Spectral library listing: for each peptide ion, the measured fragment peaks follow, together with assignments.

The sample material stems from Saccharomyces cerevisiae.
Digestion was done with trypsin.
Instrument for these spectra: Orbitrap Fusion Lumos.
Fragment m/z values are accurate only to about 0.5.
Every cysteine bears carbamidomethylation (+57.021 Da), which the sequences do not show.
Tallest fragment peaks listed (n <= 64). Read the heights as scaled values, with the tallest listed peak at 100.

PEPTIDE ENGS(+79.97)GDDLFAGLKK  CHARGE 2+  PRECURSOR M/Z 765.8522
129.11	64	y1-H2O+
130.10	22	?
136.11	31	?
147.10	28	y1+
159.09	100	?
169.19	15	?
187.16	21	?
199.12	16	?
226.13	23	b2-H2O+
227.08	13	?
242.19	19	?
244.18	19	b2+
275.23	36	y2+
276.20	15	?
414.12	15	?
445.29	40	y4+
446.29	15	y4+ 13C
473.95	16	?
504.34	14	?
507.15	20	b5-H2O+
516.42	39	y5+
522.18	22	?
522.99	13	?
524.13	16	?
555.83	14	?
563.77	15	?
566.90	16	?
578.12	17	?
608.21	19	?
622.30	40	b6-H2O+
627.34	16	?
634.49	24	?
639.27	26	?
640.20	20	b6+
643.45	19	?
652.07	17	?
663.48	50	y6+
678.79	14	?
686.36	13	?
689.31	16	?
690.43	17	?
699.42	21	?
707.96	42	?
735.49	15	?
737.42	34	?
738.47	17	?
743.51	17	?
752.01	13	?
776.48	19	y7+
838.51	14	?
856.51	18	?
857.68	14	?
891.59	25	y8+
892.51	18	y8+ 13C
915.47	20	?
941.66	19	?
951.69	14	?
969.53	14	?
1006.39	15	?
1042.58	13	?
1043.56	29	?
1063.57	21	y10+
1107.61	13	?
1189.63	17	y12-H3PO4+
Assignment confidence: 0.99